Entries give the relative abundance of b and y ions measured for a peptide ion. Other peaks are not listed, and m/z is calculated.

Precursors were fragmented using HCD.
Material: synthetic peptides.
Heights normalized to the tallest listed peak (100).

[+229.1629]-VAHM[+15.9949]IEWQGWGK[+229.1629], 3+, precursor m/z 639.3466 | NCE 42
```
{269.1710, 99} b3++,
{310.1919, 1} y3++,
{329.2386, 12} b1+,
{342.6887, 100} b4++,
{376.2757, 20} y1+,
{399.2307, 13} b5++,
{400.2757, 45} b2+,
{433.2972, 56} y2+,
{463.7520, 17} b6++,
{537.3347, 54} b3+,
{619.3765, 17} y3+,
{676.3979, 44} y4+,
{684.3701, 9} b4+,
{797.4541, 2} b5+,
{804.4565, 8} y5+,
{926.4967, 4} b6+,
{990.5359, 4} y6+,
{1119.5785, 2} y7+
```

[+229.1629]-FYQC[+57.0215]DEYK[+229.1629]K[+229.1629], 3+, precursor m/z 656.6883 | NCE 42
```
{367.2704, 9} y2++,
{376.2757, 100} y1+,
{377.2386, 100} b1+,
{448.8021, 27} y3++,
{513.3234, 57} y4++,
{540.3019, 51} b2+,
{570.8369, 10} y5++,
{650.8522, 14} y6++,
{668.3605, 37} b3+,
{714.8815, 11} y7++,
{733.5336, 12} y2+,
{796.4131, 20} y8++,
{828.3912, 10} b4+,
{896.5970, 8} y3+,
{943.4181, 53} b5+,
{1025.6395, 7} y4+,
{1072.4607, 21} b6+,
{1140.6665, 9} y5+,
{1235.5240, 8} b7+,
{1300.6971, 6} y6+
```

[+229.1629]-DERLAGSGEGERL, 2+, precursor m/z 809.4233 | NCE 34
```
{288.2030, 10} y2+,
{345.1971, 15} b1+,
{474.2671, 13} y4+,
{572.7935, 13} b9++,
{630.3409, 4} b3+,
{637.3284, 100} y12++,
{660.3311, 1} y6+,
{665.8254, 5} b11++,
{743.8760, 22} b12++,
{747.3632, 1} y7+,
{804.3846, 4} y8+,
{875.4218, 6} y9+,
{988.5058, 5} y10+,
{1144.5796, 6} b9+,
{1273.6495, 1} y12+,
{1330.6437, 4} b11+
```

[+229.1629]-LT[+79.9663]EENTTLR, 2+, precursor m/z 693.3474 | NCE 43
```
{175.1190, 100} y1+,
{288.2030, 16} y2+,
{343.2543, 37} b1+,
{389.2507, 11} y3+,
{490.2984, 10} y4+,
{604.3413, 24} y5+,
{733.3839, 17} y6+,
{782.3535, 3} b4+,
{862.4265, 16} y7+,
{896.3964, 3} b5+
```

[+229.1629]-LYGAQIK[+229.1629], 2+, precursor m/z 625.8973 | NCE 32
```
{343.2543, 92} b1+,
{376.2757, 64} y1+,
{454.7738, 4} y6++,
{489.3598, 27} y2+,
{506.3176, 39} b2+,
{563.3391, 20} b3+,
{617.4184, 23} y3+,
{634.3762, 24} b4+,
{688.4555, 11} y4+,
{745.4769, 54} y5+,
{762.4348, 42} b5+,
{875.5188, 28} b6+,
{908.5403, 100} y6+
```

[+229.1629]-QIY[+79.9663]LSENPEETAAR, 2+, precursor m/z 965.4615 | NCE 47
```
{175.1190, 53} y1+,
{246.1561, 8} y2+,
{317.1932, 12} y3+,
{358.2288, 100} b1+,
{418.2408, 21} y4+,
{444.2145, 1} y8++,
{471.3128, 34} b2+,
{547.2834, 12} y5+,
{714.3425, 16} b3+,
{773.3788, 12} y7+,
{827.4266, 7} b4+,
{887.4218, 5} y8+,
{914.4586, 2} b5+,
{1016.4644, 2} y9+,
{1043.5012, 1} b6+,
{1103.4963, 2} y10+,
{1157.5441, 2} b7+
```

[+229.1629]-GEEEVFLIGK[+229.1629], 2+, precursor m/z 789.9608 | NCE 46
```
{287.1917, 15} b1+,
{376.2757, 11} y1+,
{416.2343, 30} b2+,
{433.2972, 30} y2+,
{545.2769, 44} b3+,
{546.3813, 13} y3+,
{659.4653, 6} y4+,
{674.3195, 100} b4+,
{773.3879, 45} b5+,
{806.5338, 4} y5+,
{920.4563, 25} b6+,
{1033.5403, 4} b7+
```

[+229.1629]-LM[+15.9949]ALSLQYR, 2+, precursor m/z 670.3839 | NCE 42
```
{175.1190, 100} y1+,
{338.1823, 20} y2+,
{343.2543, 60} b1+,
{466.2408, 10} y3+,
{490.2897, 11} b2+,
{561.3268, 17} b3+,
{579.3250, 15} y4+,
{666.3569, 17} y5+,
{761.4429, 16} b5+,
{779.4410, 15} y6+,
{850.4781, 34} y7+,
{874.5269, 4} b6+,
{1002.5855, 2} b7+
```

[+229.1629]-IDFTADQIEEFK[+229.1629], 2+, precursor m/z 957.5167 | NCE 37
```
{343.2543, 32} b1+,
{376.2757, 45} y1+,
{458.2812, 100} b2+,
{523.3442, 46} y2+,
{605.3496, 24} b3+,
{652.3867, 30} y3+,
{706.3973, 24} b4+,
{777.4344, 15} b5+,
{781.4293, 31} y4+,
{892.4614, 66} b6+,
{894.5134, 16} y5+,
{1020.5200, 36} b7+,
{1022.5720, 25} y6+,
{1133.6040, 14} b8+,
{1137.5989, 12} y7+,
{1208.6360, 12} y8+,
{1262.6466, 13} b9+,
{1309.6837, 8} y9+,
{1391.6892, 11} b10+,
{1456.7521, 11} y10+,
{1538.7576, 4} b11+,
{1571.7791, 9} y11+
```

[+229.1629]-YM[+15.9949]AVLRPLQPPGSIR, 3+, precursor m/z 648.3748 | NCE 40
```
{175.1190, 95} y1+,
{265.1583, 5} y5++,
{288.2030, 7} y2+,
{313.6847, 7} y6++,
{393.2336, 22} b1+,
{432.2565, 5} y4+,
{482.7823, 2} y9++,
{490.2834, 2} b6++,
{529.3093, 24} y5+,
{540.2689, 5} b2+,
{595.3519, 7} b8++,
{611.3060, 15} b3+,
{617.3749, 12} y11++,
{626.3621, 80} y6+,
{659.3812, 10} b9++,
{666.9092, 7} y12++,
{702.4277, 29} y13++,
{710.3745, 12} b4+,
{754.4206, 17} y7+,
{784.9446, 2} b12++,
{823.4586, 5} b5+,
{828.4607, 5} b13++,
{867.5047, 10} y8+,
{964.5574, 100} y9+
```

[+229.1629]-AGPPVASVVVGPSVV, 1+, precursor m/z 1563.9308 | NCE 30
```
{301.2073, 10} b1+,
{358.2288, 16} b2+,
{455.2816, 8} b3+,
{651.4027, 32} b5+,
{722.4398, 32} b6+,
{809.4719, 40} b7+,
{908.5403, 73} b8+,
{1007.6087, 100} b9+,
{1106.6771, 81} b10+,
{1163.6986, 40} b11+,
{1206.7092, 7} y13+,
{1347.7833, 6} b13+,
{1446.8518, 6} b14+
```

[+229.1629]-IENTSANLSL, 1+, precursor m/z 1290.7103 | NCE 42
```
{219.1339, 3} y2+,
{343.2543, 100} b1+,
{472.2969, 96} b2+,
{586.3398, 66} b3+,
{687.3875, 35} b4+,
{774.4195, 38} b5+,
{845.4566, 14} b6+,
{959.4995, 13} b7+
```